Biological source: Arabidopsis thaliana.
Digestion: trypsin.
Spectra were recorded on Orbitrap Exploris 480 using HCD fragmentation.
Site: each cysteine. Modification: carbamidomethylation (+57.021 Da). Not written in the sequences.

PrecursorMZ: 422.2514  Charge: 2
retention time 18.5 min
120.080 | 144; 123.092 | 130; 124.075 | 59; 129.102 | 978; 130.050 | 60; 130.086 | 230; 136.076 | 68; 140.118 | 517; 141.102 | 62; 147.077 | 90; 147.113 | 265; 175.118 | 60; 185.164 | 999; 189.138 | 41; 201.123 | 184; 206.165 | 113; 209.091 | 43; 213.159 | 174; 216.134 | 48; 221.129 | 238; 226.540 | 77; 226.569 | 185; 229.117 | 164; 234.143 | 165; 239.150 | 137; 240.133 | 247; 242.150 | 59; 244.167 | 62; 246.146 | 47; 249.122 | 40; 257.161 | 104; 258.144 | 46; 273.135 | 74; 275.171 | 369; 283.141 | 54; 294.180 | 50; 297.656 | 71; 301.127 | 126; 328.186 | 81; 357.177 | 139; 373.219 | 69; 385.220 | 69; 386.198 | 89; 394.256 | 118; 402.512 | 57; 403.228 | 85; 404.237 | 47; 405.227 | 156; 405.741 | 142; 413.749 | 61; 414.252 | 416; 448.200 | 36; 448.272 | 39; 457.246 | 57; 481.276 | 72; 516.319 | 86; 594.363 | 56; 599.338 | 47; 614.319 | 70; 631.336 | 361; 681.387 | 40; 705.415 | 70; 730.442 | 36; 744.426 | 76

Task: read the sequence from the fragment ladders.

Precursor neutral mass is 842.488 Da (m/z 422.2514, charge state 2+).

y series, reading in from the C-terminus, initial value water plus a proton (19.018):
y1 147.077: +128.059 = Q
y2 275.171: +128.094 = K
y3 403.228: +128.057 = Q
y4 516.319: +113.091 = L/I
y5 631.336: +115.017 = D
y6 744.426: +113.090 = L/I
Step from the last y ion to MH+: 99.07 = V

b ladder as read from the N-terminus, with a proton (1.007) as the base:
b2 213.159: +212.152 = tentatively L/I + V, order unknown
b3 328.186: +115.027 = D

The match is VIDLQKQ (calculated mass 842.486 Da). The ladders do not distinguish L from I.

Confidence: 99%
What each peak is: 130.050 = y1-NH3+, 147.077 = y1+, 185.164 = a2+, 213.159 = b2+, 257.161 = y2-H2O+, 258.144 = y2-NH3+, 275.171 = y2+, 328.186 = b3+, 357.177 = internal-DLQ, 385.220 = y3-H2O+, 386.198 = y3-NH3+, 403.228 = y3+, 516.319 = y4+, 614.319 = y5-NH3+, 631.336 = y5+, 744.426 = y6+